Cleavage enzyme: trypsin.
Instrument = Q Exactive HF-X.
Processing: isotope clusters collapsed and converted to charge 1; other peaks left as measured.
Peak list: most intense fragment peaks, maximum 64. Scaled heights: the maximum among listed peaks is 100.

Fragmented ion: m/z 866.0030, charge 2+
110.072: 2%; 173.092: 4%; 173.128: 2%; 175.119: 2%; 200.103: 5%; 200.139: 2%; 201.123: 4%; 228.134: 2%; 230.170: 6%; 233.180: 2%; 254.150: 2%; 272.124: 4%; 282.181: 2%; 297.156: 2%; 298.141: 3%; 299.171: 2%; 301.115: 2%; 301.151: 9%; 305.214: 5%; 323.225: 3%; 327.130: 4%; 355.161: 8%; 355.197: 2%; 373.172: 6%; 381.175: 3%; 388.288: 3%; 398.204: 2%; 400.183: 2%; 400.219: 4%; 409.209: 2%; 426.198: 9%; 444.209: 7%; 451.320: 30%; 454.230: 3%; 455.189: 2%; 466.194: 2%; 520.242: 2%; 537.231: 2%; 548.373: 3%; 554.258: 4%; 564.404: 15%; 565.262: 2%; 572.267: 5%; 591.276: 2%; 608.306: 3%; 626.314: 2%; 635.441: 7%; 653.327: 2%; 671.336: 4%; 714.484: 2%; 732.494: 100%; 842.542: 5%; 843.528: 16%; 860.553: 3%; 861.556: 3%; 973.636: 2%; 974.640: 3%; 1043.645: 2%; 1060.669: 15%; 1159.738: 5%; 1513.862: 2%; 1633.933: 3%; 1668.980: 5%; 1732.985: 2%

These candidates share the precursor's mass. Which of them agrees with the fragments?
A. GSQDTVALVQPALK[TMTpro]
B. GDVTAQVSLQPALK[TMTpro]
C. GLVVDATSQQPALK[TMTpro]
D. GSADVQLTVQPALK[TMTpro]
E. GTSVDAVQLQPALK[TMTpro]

The answer is GDVTAQVSLQPALK[TMTpro], option B.

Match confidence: 0.99
Fragment matches: internal TA at 173.092 | internal VT-CO at 173.128 | internal AQ at 200.103 | internal QV-CO at 200.139 | internal VT at 201.123 | internal QV at 228.134 | b3 at 272.124 | internal PAL at 282.181 | internal QPA at 297.156 | internal AQV at 299.171 | internal TAQ at 301.151 | intact tag at 305.214 | b4-H2O at 355.161 | b4 at 373.172 | internal VTAQ at 400.219 | b5-H2O at 426.198 | b5 at 444.209 | y1 at 451.320 | b6-H2O at 554.258 | y2 at 564.404 | b6 at 572.267 | y3 at 635.441 | b7-H2O at 653.327 | b7 at 671.336 | y4-H2O at 714.484 | y4 at 732.494 | y5-NH3 at 843.528 | y5 at 860.553 | y6 at 973.636 | y7-NH3 at 1043.645 | y7 at 1060.669 | y8 at 1159.738